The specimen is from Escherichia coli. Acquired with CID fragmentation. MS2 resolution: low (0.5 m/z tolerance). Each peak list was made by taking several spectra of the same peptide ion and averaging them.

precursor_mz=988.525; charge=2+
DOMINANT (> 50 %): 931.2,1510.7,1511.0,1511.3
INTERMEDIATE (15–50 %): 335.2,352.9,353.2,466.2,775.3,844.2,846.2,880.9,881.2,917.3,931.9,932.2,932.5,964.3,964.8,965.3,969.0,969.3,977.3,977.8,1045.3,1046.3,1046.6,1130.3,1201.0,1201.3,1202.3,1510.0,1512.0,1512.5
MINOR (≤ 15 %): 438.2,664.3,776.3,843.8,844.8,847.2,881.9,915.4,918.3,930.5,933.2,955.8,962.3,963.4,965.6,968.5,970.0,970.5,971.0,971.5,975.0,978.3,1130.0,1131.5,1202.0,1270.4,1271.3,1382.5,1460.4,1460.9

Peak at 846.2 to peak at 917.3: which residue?
The difference is 71.1, which corresponds to alanine (A), residue mass 71.0.

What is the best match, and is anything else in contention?
SQHLPLVAAQPGIWMAEK
Estimated confidence: secure, 99%

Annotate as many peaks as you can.
353.2 → b3
438.2 → a4
466.2 → b4
664.3 → y5
775.3 → b7
776.3 → b7 M+1
846.2 → b8
847.2 → b8 M+1
880.9 → y16(2+)
917.3 → b9
918.3 → b9 M+1
931.2 → y8
1045.3 → b10
1046.3 → b10 M+1
1130.3 → y10
1131.5 → y10 M+1
1201.3 → y11
1510.7 → y14

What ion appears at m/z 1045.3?
The signal at m/z 1045.3 corresponds to b10, namely the first 10 residues (SQHLPLVAAQ), charge 1+.